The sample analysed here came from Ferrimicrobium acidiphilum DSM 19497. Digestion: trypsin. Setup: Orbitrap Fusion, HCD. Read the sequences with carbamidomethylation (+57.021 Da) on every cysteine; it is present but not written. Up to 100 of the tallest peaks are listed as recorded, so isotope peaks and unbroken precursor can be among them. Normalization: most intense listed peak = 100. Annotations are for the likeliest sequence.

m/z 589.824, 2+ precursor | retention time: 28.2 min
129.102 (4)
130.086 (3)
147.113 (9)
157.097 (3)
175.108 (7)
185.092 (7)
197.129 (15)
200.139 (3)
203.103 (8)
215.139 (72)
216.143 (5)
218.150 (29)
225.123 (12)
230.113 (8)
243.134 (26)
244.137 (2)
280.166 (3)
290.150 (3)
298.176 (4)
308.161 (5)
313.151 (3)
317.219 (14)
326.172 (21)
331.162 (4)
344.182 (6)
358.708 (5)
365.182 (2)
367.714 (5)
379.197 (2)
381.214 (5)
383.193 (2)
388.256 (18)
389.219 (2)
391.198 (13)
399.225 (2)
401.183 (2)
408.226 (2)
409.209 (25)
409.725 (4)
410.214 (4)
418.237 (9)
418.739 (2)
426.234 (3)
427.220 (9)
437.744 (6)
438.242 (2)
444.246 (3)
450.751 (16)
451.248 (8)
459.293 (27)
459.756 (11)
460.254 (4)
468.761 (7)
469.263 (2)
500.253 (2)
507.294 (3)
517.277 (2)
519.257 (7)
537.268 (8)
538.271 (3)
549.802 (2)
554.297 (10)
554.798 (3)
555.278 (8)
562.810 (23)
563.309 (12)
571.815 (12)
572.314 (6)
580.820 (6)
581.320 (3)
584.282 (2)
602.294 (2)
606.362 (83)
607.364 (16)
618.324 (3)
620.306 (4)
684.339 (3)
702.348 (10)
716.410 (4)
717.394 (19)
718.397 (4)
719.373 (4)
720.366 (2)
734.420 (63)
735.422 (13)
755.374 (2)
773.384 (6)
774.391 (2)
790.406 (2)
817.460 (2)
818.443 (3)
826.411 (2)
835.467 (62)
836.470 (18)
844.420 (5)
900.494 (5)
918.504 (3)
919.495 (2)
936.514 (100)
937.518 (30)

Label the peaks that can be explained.
147.113 y1; 218.150 y2; 317.219 y3; 388.256 y4; 459.293 y5; 606.362 y6; 734.420 y7; 367.714 y7^2; 835.467 y8; 418.237 y8^2; 936.514 y9; 468.761 y9^2; 243.134 b2; 344.182 b3; 129.102 y1-H2O; 130.086 y1-NH3; 200.139 y2-H2O; 717.394 y7-NH3; 817.460 y8-H2O; 818.443 y8-NH3; 409.725 y8-NH3^2; 918.504 y9-H2O; 919.495 y9-NH3; 459.756 y9-H2O^2; 225.123 b2-H2O; 326.172 b3-H2O; 427.220 b4-H2O; 555.278 b5-H2O; 702.348 b6-H2O; 773.384 b7-H2O; 844.420 b8-H2O; 215.139 a2; 580.820 parent-H2O^2; 175.108 internal-TT-CO; 185.092 internal-TT-H2O; 203.103 internal-TT; 230.113 internal-TQ; 290.150 internal-FAA; 313.151 internal-TTQ-H2O; 331.162 internal-TTQ; 389.219 internal-FAAV; 444.246 internal-LTTQ; 216.143 a2 M+1; 244.137 b2 M+1; 418.739 y8^2 M+1; 460.254 y9-H2O^2 M+1; 469.263 y9^2 M+1; 581.320 parent-H2O^2 M+1; 607.364 y6 M+1; 718.397 y7-NH3 M+1; 735.422 y7 M+1; 774.391 b7-H2O M+1; 836.470 y8 M+1; 937.518 y9 M+1

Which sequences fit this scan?
ELTTQFAAVAK
Confidence: very high, 99%
Next best: n/a

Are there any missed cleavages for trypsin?
Zero.

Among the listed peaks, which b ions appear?
b2 and b3.